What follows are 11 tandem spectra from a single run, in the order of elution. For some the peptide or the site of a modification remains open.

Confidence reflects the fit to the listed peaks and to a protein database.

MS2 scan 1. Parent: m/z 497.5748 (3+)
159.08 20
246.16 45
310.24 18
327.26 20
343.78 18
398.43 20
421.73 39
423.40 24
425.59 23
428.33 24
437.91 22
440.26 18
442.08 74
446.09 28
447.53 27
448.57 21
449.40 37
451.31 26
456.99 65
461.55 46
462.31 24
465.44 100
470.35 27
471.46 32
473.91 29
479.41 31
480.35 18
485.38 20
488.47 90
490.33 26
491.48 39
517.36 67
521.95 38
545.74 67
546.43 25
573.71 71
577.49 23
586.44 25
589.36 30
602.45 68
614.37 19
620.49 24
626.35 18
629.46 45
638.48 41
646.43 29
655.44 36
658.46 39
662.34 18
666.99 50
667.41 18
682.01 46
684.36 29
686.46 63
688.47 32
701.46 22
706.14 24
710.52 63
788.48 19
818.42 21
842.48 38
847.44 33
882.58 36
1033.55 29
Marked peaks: nothing assigned
Potential peptides: no confident match

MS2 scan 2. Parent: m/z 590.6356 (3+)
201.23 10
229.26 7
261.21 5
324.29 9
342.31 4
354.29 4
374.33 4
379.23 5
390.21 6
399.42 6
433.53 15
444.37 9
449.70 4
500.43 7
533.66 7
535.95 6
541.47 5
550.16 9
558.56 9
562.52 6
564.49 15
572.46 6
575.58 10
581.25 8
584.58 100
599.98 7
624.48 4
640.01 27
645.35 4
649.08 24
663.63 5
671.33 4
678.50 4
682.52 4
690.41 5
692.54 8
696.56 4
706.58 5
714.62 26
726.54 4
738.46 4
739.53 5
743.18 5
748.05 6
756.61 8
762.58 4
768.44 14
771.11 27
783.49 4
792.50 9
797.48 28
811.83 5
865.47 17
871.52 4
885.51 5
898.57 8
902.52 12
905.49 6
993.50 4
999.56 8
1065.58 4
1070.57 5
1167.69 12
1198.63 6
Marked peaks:
444.37	y4
572.46	y5
797.48	y7
399.42	y7++
898.57	y8
999.56	y9
500.43	y9++
1070.57	y10
1167.69	y11
649.08	y12++
714.62	y13++
771.11	y14++
229.26	b2
342.31	b3
871.52	b8
663.63	b12++
575.58	y11-H2O++
640.01	y12-H2O++
324.29	b3-H2O
201.23	a2
Potential peptides:
1) EVLMEPATTPQKPGDR via the M+1 peak | 99%
Mods: none
Backbone bonds with an ion: 10 of 15

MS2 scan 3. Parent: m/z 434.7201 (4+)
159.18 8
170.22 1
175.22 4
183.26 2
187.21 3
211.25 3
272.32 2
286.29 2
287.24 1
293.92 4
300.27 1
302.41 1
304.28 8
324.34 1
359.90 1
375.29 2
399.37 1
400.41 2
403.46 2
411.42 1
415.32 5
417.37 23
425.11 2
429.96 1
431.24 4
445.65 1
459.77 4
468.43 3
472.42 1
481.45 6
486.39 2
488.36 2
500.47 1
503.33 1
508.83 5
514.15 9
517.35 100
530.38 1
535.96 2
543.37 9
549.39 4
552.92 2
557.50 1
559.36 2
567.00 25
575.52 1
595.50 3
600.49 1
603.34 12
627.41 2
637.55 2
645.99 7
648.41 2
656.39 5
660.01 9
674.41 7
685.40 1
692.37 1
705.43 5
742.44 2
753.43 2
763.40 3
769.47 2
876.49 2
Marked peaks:
175.22	y1
304.28	y2
417.37	y3
603.34	y4
415.32	b3
459.77	b7++
517.35	b8++
567.00	b9++
660.01	b10++
159.18	imm(W)
Potential peptides:
1) REEFRAEDVWIER via the M+1 peak | 99%
Mods: none
Backbone bonds with an ion: 7 of 12

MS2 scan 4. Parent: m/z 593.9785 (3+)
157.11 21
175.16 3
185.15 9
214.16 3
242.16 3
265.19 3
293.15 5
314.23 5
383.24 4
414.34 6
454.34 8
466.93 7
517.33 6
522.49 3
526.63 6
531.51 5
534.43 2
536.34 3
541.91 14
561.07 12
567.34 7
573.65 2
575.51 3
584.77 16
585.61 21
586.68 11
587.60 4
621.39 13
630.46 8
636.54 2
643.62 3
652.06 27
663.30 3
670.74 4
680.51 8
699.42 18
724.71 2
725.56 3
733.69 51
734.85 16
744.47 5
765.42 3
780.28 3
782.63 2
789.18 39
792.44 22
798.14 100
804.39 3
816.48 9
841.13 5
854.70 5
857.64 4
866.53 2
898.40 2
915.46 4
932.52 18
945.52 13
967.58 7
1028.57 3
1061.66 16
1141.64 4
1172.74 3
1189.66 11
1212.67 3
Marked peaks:
175.16	y1
383.24	y3
454.34	y4
567.34	y5
680.51	y6
932.52	y8
466.93	y8++
1061.66	y9
531.51	y9++
1189.66	y10
652.06	y11++
733.69	y12++
798.14	y13++
854.70	y14++
185.15	b2
314.23	b3
1212.67	b10
789.18	y13-H2O++
157.11	y1-H2O or a2
Potential peptides:
1) AIEYIQEHDLLAHAR via the M+1 peak | 99%
Mods: none
Backbone bonds with an ion: 12 of 14

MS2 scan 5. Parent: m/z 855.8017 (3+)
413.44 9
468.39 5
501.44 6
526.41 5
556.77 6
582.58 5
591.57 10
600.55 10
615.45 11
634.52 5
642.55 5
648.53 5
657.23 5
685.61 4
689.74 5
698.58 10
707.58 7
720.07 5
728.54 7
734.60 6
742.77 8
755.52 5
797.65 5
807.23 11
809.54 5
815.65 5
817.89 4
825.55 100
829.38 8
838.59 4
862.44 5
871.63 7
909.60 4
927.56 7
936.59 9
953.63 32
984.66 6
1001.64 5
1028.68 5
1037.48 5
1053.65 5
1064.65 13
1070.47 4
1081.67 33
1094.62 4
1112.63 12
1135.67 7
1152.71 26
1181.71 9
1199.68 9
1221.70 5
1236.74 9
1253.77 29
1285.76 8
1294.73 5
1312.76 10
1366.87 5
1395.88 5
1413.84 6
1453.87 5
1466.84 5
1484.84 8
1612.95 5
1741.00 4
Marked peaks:
501.44	y4
615.45	y5
728.54	y6
825.55	y7
413.44	y7++
953.63	y8
1081.67	y9
1152.71	y10
1253.77	y11
1366.87	y12
1453.87	y13
526.41	b4
755.52	b6
927.56	b8
984.66	b9
1112.63	b10
1199.68	b11
600.55	b11++
1312.76	b12
1413.84	b13
707.58	b13++
1484.84	b14
1612.95	b15
807.23	b15++
1741.00	b16
936.59	y8-NH3
1064.65	y9-NH3
1135.67	y10-NH3
1236.74	y11-NH3
838.59	b7-H2O
909.60	b8-H2O
1094.62	b10-H2O
1181.71	b11-H2O
591.57	b11-H2O++
1294.73	b12-H2O
1395.88	b13-H2O
698.58	b13-H2O++
1466.84	b14-H2O
Potential peptides:
1) LKFHTQTAGQSLTAQQPLNNIVR | 99%
Mods: none
Backbone bonds with an ion: 14 of 22

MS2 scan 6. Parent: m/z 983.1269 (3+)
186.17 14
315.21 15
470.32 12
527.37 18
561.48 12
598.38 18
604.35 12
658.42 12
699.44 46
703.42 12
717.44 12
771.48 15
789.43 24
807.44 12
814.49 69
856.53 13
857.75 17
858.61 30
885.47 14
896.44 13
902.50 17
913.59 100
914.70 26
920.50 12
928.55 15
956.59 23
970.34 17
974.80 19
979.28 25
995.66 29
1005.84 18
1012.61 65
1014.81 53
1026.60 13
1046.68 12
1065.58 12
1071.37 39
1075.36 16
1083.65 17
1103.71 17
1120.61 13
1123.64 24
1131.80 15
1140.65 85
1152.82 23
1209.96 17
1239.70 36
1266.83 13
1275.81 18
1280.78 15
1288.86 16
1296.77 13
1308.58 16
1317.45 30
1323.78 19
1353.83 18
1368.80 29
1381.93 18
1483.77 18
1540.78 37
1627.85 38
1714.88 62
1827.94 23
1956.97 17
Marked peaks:
470.32	y3
527.37	y4
598.38	y5
699.44	y6
814.49	y7
913.59	y8
1012.61	y9
1140.65	y10
1239.70	y11
1368.80	y12
1483.77	y13
1540.78	y14
1627.85	y15
1714.88	y16
1827.94	y17
1956.97	y18
979.28	y18++
1014.81	y19++
1071.37	y20++
1152.82	y21++
1209.96	y22++
1288.86	y24++
1317.45	y25++
1381.93	y26++
186.17	b2
315.21	b3
807.44	b8
920.50	b9
1120.61	b11
995.66	y9-NH3
1123.64	y10-NH3
789.43	b8-H2O
902.50	b9-H2O
Potential peptides:
1) NAEGGTNYLAELSSGDEVQVVDTAGH[+57.0215]TR | 70%

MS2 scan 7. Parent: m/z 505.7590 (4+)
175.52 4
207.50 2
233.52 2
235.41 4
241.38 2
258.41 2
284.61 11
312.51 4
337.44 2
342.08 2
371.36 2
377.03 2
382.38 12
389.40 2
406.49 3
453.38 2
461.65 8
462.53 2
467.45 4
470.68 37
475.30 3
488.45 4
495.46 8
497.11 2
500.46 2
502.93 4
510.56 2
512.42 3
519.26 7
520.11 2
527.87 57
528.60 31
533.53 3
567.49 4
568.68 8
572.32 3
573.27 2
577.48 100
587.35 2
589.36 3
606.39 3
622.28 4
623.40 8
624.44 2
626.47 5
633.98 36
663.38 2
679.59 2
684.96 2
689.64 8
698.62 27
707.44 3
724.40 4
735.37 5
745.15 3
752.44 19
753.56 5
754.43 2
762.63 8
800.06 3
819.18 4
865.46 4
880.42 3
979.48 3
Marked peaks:
567.49	y4
284.61	y4++
470.68	y7++
527.87	y8++
577.48	y9++
633.98	y10++
698.62	y11++
762.63	y12++
819.18	y13++
235.41	b2
382.38	b3
495.46	b4
623.40	b5
752.44	b6
568.68	y9-H2O++
689.64	y11-H2O++
624.44	b5 13C
753.56	b6 13C
Potential peptides:
1) YAFLQELVDQEDVRHR via the M+2 peak | 99%
Mods: none
Backbone bonds with an ion: 9 of 15

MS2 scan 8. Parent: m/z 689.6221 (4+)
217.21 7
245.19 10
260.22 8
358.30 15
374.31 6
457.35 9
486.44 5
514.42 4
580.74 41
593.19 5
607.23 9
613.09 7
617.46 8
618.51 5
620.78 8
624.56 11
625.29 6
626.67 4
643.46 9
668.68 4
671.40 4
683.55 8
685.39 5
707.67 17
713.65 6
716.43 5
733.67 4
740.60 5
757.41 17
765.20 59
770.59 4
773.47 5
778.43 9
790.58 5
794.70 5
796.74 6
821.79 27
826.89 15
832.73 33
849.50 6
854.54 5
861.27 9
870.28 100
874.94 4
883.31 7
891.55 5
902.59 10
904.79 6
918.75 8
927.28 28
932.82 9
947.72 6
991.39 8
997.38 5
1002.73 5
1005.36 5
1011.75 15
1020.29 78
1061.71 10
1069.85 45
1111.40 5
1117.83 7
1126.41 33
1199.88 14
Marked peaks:
374.31	y3
624.56	y5
707.67	y11++
765.20	y12++
821.79	y13++
580.74	y14+++
927.28	y15++
991.39	y16++
1020.29	y17++
1069.85	y18++
1126.41	y19++
1199.88	y20++
832.73	y21+++
260.22	b2
617.46	b5
716.43	b6
773.47	b7
902.59	b8
671.40	b12++
607.23	y5-NH3
870.28	y14++ or b22+++
Potential peptides:
1) MKPFIVGENPLDIDRLYEHLVQK via the M+1 peak | 65%
2) MKPFLVGENPLDIDRLYEHLVQK via the M+1 peak | 30%
The I/L forms fit the peaks equally well.

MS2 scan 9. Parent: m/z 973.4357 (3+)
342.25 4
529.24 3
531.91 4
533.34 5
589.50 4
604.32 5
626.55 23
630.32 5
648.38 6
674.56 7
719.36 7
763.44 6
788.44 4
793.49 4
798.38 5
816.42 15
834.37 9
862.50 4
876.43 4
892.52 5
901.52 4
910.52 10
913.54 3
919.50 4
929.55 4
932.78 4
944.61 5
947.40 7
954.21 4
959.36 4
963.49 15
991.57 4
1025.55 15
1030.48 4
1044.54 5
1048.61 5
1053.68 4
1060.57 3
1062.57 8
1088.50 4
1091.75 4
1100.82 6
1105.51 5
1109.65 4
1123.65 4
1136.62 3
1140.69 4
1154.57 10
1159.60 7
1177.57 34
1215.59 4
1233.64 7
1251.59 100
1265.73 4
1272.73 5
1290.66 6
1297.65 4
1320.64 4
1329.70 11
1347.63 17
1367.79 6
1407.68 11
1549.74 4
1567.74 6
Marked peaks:
533.34	y5
648.38	y6
763.44	y7
910.52	y8
1025.55	y9
1154.57	y10
1251.59	y11
626.55	y11++
1407.68	y13
529.24	b6
630.32	b7
816.42	b9
963.49	b10
1062.57	b11
1177.57	b12
1290.66	b13
1347.63	b14
674.56	b14++
1567.74	b16
834.37	b17++
892.52	y8-H2O
1233.64	y11-H2O
798.38	b9-H2O
1044.54	b11-H2O
1159.60	b12-H2O
1272.73	b13-H2O
1329.70	b14-H2O
1549.74	b16-H2O
788.44	a9
Potential peptides:
1) SPSGEATGEFVDLGYGVPEDFDDDLTGK via the M+1 peak | 99%
Mods: none
Backbone bonds with an ion: 17 of 27

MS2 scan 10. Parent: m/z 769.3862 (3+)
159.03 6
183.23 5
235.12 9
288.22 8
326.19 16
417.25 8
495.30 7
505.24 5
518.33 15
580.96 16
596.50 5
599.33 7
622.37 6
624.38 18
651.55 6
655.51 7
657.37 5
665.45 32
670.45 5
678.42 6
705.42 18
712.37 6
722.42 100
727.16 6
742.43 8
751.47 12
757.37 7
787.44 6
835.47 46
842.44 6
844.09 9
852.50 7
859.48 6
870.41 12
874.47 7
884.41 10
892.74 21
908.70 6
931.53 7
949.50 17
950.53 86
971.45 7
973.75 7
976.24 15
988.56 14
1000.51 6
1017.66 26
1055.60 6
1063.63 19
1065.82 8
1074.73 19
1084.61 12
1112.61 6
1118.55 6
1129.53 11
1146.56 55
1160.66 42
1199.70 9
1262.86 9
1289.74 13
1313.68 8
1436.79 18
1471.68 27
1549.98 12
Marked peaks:
288.22	y2
417.25	y3
518.33	y4
665.45	y5
722.42	y6
835.47	y7
950.53	y8
1063.63	y9
1160.66	y10
580.96	y10++
1289.74	y11
1436.79	y12
1549.98	y13
844.09	y14++
892.74	y15++
1074.73	y18++
159.03	b2
757.37	b7
870.41	b8
1146.56	b10
622.37	b11++
1471.68	b13
705.42	y6-NH3
505.24	b5-H2O
852.50	b8-H2O
1000.51	b9-NH3
1129.53	b10-NH3
495.30	a5
842.44	a8
1017.66	y17++ or b9
Potential peptides:
1) SANSYPHLFQ[+0.9840]PLDLGFTELR | 98%
Mods: deamidation on Q10
Backbone bonds with an ion: 15 of 19

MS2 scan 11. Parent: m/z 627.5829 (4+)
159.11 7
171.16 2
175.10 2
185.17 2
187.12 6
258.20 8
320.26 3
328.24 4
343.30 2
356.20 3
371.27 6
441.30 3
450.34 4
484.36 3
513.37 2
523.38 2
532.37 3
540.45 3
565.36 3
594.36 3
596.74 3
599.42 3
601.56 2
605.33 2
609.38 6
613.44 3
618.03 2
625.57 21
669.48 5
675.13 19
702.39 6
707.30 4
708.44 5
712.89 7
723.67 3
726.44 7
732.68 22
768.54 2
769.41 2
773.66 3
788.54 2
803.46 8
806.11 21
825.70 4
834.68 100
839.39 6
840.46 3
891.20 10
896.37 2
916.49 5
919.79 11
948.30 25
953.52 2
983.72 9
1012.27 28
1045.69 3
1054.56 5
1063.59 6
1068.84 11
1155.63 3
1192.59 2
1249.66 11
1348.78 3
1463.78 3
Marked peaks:
175.10	y1
450.34	y3
565.36	y4
702.39	y5
803.46	y6
916.49	y7
1063.59	y8
532.37	y8++
1192.59	y9
1249.66	y10
625.57	y10++
1348.78	y11
1463.78	y12
732.68	y12++
806.11	y13++
834.68	y14++
891.20	y15++
919.79	y16++
948.30	y17++
983.72	y18++
1012.27	y19++
1068.84	y20++
187.12	b2
258.20	b3
371.27	b4
484.36	b5
669.48	b8
726.44	b9
839.39	b10
523.38	b6-H2O
708.44	b9-H2O
159.11	a2
343.30	a4
675.13	y19+++ or y11++
840.46	b10 13C
Potential peptides:
1) SVAILGAGGIGFDVGEFLTHDFKR via the M+1 peak | 99%
Mods: none
Backbone bonds with an ion: 21 of 23

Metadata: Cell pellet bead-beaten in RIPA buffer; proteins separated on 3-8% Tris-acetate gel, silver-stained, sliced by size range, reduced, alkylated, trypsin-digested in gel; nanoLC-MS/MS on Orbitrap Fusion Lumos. The sample: run type: fraction series; organism: Candidatus Nanohaloarchaeum antarcticus with Halorubrum lacusprofundi (enrichment co-culture); material: cells (whole cell protein extract); extract: SDS-PAGE gel slice, in-gel trypsin digest; fraction: gel slice 52-95 kDa. Cleavage enzyme: trypsin. Data acquired on Orbitrap Fusion Lumos. Fragment masses are of low resolution, good to about 0.5 m/z.